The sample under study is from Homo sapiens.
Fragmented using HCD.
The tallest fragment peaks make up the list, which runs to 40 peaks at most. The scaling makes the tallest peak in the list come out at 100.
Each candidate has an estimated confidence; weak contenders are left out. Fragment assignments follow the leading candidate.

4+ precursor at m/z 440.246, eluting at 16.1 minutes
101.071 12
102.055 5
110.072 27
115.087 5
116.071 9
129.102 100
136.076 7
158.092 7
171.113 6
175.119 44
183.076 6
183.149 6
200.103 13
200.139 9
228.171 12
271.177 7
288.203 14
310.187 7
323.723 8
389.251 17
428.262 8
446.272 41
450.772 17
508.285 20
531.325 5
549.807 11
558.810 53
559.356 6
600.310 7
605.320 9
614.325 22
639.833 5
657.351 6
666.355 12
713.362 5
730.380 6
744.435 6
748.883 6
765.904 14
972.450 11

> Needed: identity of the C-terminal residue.
Arginine [R].

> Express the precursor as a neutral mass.
Taking the proton mass 1.00728 off the m/z and then multiplying by 4 gives 1756.955 Da.

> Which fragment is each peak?
- 175.119: y1 +R
- 288.203: y2 +L
- 389.251: y3 +T
- 446.272: y4 +G
- 559.356: y5 +L
- 744.435: y7 +AN
- 450.772: y8²⁺ +R
- 508.285: y9²⁺ +D
- 558.810: y10²⁺ +T
- 666.355: y12²⁺ +SQ
- 730.380: y13²⁺ +Q
- 765.904: y14²⁺ +A
- 228.171: b2 +VK
- 600.310: b11²⁺
- 158.092: y1-NH3
- 271.177: y2-NH3
- 428.262: y4-H2O
- 549.807: y10-H2O²⁺
- 614.325: y11-NH3²⁺
- 657.351: y12-H2O²⁺
- 171.113: internal LG
- 200.103: internal AQ
- 200.139: internal KA
- 101.071: imm(Q)

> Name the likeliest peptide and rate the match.
VKAQSQTDRANLGTLR
Confidence: near certain, 99%
Lower-ranked matches: none close

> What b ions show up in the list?
b2 and b11.

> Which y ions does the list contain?
y1, y2, y3, y4, y5, y7, y8, y9, y10, y12, y13 and y14.

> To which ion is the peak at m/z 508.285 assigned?
The signal at m/z 508.285 is annotated y9²⁺: the last 9 residues (DRANLGTLR), charge 2+.